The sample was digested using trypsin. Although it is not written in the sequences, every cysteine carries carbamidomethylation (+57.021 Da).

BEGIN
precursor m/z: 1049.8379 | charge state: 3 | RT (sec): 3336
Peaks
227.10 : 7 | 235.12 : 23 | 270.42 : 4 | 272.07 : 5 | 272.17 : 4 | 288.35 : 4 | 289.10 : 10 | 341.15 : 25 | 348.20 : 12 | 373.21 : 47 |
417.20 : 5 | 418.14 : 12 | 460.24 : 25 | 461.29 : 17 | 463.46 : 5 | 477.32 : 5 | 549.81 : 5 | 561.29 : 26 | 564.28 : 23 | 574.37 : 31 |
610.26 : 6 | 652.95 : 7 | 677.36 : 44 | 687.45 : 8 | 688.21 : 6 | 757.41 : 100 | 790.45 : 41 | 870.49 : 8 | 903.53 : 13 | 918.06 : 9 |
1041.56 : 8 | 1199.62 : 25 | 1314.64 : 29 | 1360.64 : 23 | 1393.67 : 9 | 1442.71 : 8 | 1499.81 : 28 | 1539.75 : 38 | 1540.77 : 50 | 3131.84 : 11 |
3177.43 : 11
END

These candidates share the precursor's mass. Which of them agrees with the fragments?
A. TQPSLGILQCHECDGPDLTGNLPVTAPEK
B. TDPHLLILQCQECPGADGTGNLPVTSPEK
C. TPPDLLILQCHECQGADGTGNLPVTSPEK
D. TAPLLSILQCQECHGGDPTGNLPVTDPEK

TDPHLLILQCQECPGADGTGNLPVTSPEK, choice B. A count of matched b and y ions gives 1 for A, 14 for B, 9 for C and 1 for D.

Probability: 99%
Ion assignments: 227.10 int(PE) | 235.12 int(PH) | 289.10 int(QC) | 341.15 int(PGAD) | 348.20 int(PHL) | 373.21 y3 | 418.14 int(CQE) | 460.24 y4 | 461.29 int(PHLL) | 477.32 int(HLLI) | 561.29 y5 | 564.28 b5 | 574.37 int(PHLLI) | 677.36 b6 | 687.45 int(PHLLIL) | 757.41 y7 | 790.45 b7 | 870.49 y8 | 903.53 b8 | 1041.56 y10 | 1199.62 y12 | 1314.64 y13 | 1442.71 y15 | 1539.75 y16 | 1540.77 y16 13C